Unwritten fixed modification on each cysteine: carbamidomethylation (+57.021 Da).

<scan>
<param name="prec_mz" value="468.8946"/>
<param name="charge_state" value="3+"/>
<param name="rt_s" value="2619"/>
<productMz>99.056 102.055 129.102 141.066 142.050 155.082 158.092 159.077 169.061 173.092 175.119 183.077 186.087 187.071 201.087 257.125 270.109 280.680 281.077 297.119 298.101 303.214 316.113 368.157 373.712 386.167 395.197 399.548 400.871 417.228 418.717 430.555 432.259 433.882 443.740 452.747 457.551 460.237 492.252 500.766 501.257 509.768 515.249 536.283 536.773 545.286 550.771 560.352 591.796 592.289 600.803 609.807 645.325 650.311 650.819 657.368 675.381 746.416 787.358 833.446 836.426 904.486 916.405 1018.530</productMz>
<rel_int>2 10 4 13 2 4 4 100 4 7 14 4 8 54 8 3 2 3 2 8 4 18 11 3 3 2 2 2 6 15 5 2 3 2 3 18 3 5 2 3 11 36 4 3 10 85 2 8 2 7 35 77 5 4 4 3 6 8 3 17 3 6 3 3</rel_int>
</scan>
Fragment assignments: imm E at 102.055, y1-NH3 at 158.092, a2 at 159.077, b2-H2O at 169.061, int. AE-CO at 173.092, y1 at 175.119, int. AE-H2O at 183.077, int. AN at 186.087, b2 at 187.071, int. AE at 201.087, int. ANA at 257.125, y4(2+) at 280.680, b3-H2O at 298.101, y2 at 303.214, b3 at 316.113, y6(2+) at 373.712, int. AEAN at 386.167, y7(2+) at 417.228, y12(3+) at 430.555, y3 at 432.259, y8-H2O(2+) at 443.740, y8(2+) at 452.747, y9-H2O(2+) at 500.766, y9-NH3(2+) at 501.257, y9(2+) at 509.768, y10-H2O(2+) at 536.283, y10-NH3(2+) at 536.773, y10(2+) at 545.286, y4 at 560.352, y11-H2O(2+) at 600.803, y11(2+) at 609.807, y12(2+) at 645.325, y5-H2O at 657.368, y5 at 675.381, y6 at 746.416, y7 at 833.446, y8 at 904.486, y9 at 1018.530
Proposed peptides:
  DAEANASADKEKR	99%
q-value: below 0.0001
Observed mass: 1403.662 Da

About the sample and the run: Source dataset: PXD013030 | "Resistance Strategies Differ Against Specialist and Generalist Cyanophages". Experimental condition: organism: Synechococcus; treatment: cyanophage infection. The protease here was trypsin. The spectra come from Q Exactive, and fragmentation was by HCD.